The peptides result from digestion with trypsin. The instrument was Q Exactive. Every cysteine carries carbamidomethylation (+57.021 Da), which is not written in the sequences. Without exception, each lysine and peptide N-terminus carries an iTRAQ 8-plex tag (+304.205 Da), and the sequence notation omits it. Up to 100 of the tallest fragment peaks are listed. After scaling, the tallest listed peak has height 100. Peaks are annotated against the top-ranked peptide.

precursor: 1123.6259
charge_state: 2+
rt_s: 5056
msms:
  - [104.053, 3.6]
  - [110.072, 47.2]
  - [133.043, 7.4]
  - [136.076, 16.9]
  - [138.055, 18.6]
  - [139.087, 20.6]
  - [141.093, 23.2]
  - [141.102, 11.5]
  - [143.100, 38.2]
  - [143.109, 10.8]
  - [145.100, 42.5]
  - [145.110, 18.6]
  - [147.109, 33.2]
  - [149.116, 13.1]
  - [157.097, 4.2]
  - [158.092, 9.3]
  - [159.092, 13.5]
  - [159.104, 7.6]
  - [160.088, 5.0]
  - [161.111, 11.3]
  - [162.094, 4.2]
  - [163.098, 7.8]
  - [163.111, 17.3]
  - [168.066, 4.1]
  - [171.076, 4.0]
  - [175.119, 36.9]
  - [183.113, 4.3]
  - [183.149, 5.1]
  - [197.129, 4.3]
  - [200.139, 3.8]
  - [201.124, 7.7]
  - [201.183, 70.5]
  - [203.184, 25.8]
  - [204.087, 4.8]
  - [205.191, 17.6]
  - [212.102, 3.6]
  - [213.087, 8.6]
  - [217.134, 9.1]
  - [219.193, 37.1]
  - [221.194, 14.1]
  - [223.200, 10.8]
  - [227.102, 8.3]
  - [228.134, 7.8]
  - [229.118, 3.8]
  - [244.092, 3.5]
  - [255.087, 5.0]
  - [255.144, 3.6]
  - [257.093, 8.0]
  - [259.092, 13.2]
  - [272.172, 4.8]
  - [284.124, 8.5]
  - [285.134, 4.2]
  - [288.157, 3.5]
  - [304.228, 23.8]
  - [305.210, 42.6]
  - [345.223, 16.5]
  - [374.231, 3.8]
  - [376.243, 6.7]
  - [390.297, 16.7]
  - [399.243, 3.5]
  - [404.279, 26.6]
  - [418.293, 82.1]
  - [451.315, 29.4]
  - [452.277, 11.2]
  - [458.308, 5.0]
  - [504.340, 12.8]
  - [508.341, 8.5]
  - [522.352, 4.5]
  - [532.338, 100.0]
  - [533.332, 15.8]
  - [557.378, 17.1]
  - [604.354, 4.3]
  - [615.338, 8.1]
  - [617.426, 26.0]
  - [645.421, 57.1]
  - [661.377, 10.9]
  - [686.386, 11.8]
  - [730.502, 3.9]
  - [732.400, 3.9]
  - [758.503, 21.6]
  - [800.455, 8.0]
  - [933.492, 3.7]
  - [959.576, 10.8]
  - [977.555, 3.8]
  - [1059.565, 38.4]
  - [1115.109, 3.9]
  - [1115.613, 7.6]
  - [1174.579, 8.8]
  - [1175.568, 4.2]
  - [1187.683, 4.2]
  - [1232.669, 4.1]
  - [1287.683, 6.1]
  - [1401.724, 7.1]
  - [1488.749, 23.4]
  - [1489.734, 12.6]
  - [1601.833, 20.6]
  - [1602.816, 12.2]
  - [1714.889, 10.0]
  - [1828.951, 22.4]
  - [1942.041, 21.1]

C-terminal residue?
It is arginine (R).

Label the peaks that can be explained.
y1	175.119
y3	345.223
y4	458.308
y5	557.378
y7	800.455
y9	1059.565
y10	1174.579
y11	1287.683
y12	1401.724
y13	1488.749
y14	1601.833
y15	1714.889
y16	1828.951
b1	418.293
b2	532.338
b3	645.421
b4	758.503
b6	959.576
b8	1187.683
y1-NH3	158.092
b15-NH3	1942.041
a1	390.297
a2	504.340
a3	617.426
p-NH3++	1115.109
immonium C(cam)	133.043
intact tag	305.210
p-NH3++ 13C	1115.613

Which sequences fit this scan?
1. LNIISNLDCVNEVIGIR (prob. 99%)

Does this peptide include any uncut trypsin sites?
Missed cleavages: none.

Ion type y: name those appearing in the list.
y1, y3, y4, y5, y7, y9, y10, y11, y12, y13, y14, y15 and y16.

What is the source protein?
Serine/threonine-protein phosphatase 2A 65 kDa regulatory subunit A alpha isoform (PPP2R1A, P30153), residues 382 to 398; the same sequence is also encoded elsewhere (other genes: 1).

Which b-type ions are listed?
b1, b2, b3, b4, b6 and b8.